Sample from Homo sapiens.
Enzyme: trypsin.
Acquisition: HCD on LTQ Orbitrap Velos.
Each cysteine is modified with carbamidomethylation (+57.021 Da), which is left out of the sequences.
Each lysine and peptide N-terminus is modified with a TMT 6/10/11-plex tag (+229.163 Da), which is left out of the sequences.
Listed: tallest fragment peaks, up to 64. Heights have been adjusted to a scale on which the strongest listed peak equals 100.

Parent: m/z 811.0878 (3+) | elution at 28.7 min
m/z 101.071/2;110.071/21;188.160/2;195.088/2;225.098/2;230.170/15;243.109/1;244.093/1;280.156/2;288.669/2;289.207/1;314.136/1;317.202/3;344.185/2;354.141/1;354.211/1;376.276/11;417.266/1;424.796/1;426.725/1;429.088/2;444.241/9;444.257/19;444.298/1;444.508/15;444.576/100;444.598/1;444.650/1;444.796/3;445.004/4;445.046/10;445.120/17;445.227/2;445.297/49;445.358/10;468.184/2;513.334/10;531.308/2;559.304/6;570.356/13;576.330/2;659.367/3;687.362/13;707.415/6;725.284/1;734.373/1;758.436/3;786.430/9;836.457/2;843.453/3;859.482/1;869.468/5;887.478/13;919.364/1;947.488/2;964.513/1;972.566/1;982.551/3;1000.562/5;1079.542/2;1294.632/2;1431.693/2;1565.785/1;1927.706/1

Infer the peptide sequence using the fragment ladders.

The precursor appears at m/z 811.0878 with charge 3+; its neutral mass is 2430.242 Da.

From a start of water plus a proton (19.018), the y ions read from the C-terminal end:
y1 376.276: +357.258 = K(+229.16)
y2 513.334: +137.058 = H
y3 570.356: +57.022 = G
y4 707.415: +137.059 = H
y5 836.457: +129.042 = E
y6 964.513: +128.056 = Q
y7 1079.542: +115.029 = D
y9 1294.632: +215.090 = maybe N + T, or Q + S; order not shown
y10 1431.693: +137.061 = H
Going from the last y ion to the whole peptide (MH+): 999.56 = residues left unassigned

b series, reading in from the N-terminus, initial value a proton (1.007):
b1 317.202: +316.195 = S with the terminal +229.16
b3 559.304: +242.102 = maybe N + Q; order not shown
b4 687.362: +128.058 = Q
b5 786.430: +99.068 = V
b6 887.478: +101.048 = T
b7 1000.562: +113.084 = L/I

Combined: S(242.102 Da)QVTLH(215.090 Da)DQEHGHK. These steps give only the mass of each gap. Mass does not tell L from I, so L stands for either.

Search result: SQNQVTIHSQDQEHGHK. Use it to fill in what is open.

242.102 = QN (calculated 242.102)
215.090 = SQ (calculated 215.091)
The whole peptide comes to 2430.241 Da, against 2430.242 measured.

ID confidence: 99%
Fragment annotation: 376.276 y1 +K, 513.334 y2 +H, 570.356 y3 +G, 707.415 y4 +H, 354.211 y4++, 836.457 y5 +E, 964.513 y6 +Q, 1079.542 y7 +D, 1294.632 y9 +SQ, 1431.693 y10 +H, 317.202 b1 +S, 559.304 b3 +QN, 687.362 b4 +Q, 786.430 b5 +V, 887.478 b6 +T, 1000.562 b7 +I, 734.373 b11++, 947.488 y6-NH3, 869.468 b6-H2O, 982.551 b7-H2O, 289.207 a1, 417.266 a2, 531.308 a3, 659.367 a4, 758.436 a5, 859.482 a6, 972.566 a7, 468.184 int HSQD, 101.071 immonium Q, 110.071 immonium H, 230.170 whole tag